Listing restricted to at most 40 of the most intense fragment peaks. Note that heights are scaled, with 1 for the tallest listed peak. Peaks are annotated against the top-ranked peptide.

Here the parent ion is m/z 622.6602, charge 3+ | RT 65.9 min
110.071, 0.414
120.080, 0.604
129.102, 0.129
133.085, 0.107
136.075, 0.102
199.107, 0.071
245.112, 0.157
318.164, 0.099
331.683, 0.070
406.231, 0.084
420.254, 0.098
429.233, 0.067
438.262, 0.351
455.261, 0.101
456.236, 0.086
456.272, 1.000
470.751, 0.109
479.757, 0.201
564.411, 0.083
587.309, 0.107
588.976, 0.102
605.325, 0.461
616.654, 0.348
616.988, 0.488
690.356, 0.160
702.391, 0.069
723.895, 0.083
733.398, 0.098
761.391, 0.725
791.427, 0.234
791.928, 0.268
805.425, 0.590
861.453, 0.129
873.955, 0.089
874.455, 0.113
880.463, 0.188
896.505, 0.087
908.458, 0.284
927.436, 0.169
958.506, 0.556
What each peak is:
  861.453 y7
  958.506 y8
  479.757 y8²⁺
  690.356 b6
  761.391 b7
  908.458 b8
  723.895 b13²⁺
  805.425 b14²⁺
  873.955 b15²⁺
  470.751 y8-H2O²⁺
  733.398 a7
  880.463 a8
  616.654 prec-H2O³⁺
  616.988 prec-NH3³⁺
  199.107 internal PT
  702.391 internal PTLRAY
  110.071 immonium H
  120.080 immonium F
  136.075 immonium Y
  874.455 b15²⁺ M+1
Proposed sequence: EGRSFLAFPTLRAYHT, probability 90%
PTMs: none; Elemental formula: C86H128N24O23; Mass error: +0.2 ppm; Bonds covered: 7 of 15; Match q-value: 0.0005; From protein: Agrin (AGRN, O00468); Position in protein: 1378-1393; Organism: Homo sapiens; Observed mass: 1864.959 Da; Residues whose order the peaks leave open: E1-L6, T10-A13

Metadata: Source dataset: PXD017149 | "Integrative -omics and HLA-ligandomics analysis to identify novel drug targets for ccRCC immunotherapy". organism=Homo sapiens. The sample: material: tumor tissue; clinical group: clear cell renal cell carcinoma; extract: HLA class II peptides (Tü39 and L243 immunoprecipitation). The experiment did not involve protease digestion of the sample. Instrument: LTQ Orbitrap (fragmentation by HCD).